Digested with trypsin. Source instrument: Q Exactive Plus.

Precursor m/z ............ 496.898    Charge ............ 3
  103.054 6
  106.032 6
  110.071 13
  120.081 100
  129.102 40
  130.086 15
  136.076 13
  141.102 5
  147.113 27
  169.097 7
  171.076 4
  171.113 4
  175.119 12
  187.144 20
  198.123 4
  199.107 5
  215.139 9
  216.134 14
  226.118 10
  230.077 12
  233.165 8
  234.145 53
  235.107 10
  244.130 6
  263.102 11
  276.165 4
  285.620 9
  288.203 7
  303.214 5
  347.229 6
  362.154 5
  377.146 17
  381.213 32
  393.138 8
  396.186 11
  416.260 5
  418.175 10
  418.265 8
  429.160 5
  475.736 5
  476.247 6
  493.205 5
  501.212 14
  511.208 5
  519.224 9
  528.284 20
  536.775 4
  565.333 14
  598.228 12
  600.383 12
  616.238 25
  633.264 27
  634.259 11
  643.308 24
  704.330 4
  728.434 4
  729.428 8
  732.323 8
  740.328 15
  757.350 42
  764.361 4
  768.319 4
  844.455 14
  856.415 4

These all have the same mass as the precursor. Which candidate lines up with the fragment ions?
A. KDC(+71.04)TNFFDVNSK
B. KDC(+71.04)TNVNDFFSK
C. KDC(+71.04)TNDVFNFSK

Answer: B, KDC(+71.04)TNVNDFFSK. Looking at matched b and y ions, we get 7 for A, 11 for B and 8 for C.

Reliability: 90%
Assignments:
- 120.08: imm. F
- 129.10: y1-H2O
- 130.09: y1-NH3
- 147.11: y1
- 216.13: a2
- 226.12: b2-H2O
- 230.08: internal-ND
- 234.15: y2
- 235.11: internal-FS
- 244.13: b2
- 263.10: internal-DF
- 377.15: internal-NDF
- 381.21: y3
- 418.18: b3
- 501.21: b4-H2O
- 519.22: b4
- 528.28: y4
- 616.24: b5-NH3
- 633.26: b5
- 643.31: y5
- 740.33: y6-NH3
- 757.35: y6
- 856.42: y7